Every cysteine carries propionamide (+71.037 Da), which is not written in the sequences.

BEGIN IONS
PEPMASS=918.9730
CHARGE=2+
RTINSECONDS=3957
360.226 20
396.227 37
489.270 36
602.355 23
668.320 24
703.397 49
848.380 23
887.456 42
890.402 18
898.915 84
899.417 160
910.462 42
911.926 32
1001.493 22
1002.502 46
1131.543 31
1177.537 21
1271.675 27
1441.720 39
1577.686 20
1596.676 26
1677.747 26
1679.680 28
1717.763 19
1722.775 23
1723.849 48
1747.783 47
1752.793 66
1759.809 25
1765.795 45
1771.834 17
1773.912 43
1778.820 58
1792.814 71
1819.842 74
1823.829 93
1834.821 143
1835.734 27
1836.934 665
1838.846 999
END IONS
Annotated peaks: b4+ 396.227 | y5+ 668.320 | precursor-NH3++ 910.462 | y8+ 1001.493 | y12+ 1441.720 | y15+ 1723.849 | precursor+ 1836.934
Hits:
1. LPGQPTIEGYLYTQEK, 90%
Chemical formula: C84H129N19O27
Error: +0.5 ppm
Matched intensity: 26%
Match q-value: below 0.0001
Protein match: Oligophrenin-1 (OPHN1, O60890)
Residues: 262-277
Species: Homo sapiens
Measured neutral mass: 1835.931 Da
Order taken from the database: P2-Q4, P5-E8, G9-L11, Y12-K16

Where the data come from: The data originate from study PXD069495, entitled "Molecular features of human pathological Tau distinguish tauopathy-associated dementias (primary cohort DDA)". Material from Homo sapiens was analysed. Pathological Tau was isolated from post-mortem brains of people with different tauopathies (Alzheimer disease, familial AD, chronic traumatic encephalopathy, corticobasal degeneration, Pick's disease, progressive supranuclear palsy, dementia with Lewy bodies) and healthy controls to map disease-specific post-translational modifications. This subset holds data-dependent acquisition runs of sarkosyl-insoluble Tau fractions from Alzheimer disease and chronic traumatic encephalopathy cases. Sample details: material: cerebral cortex; clinical group: chronic traumatic encephalopathy; extract: sarkosyl-insoluble fraction. Digestion of the proteins employed trypsin. Run on timsTOF Pro.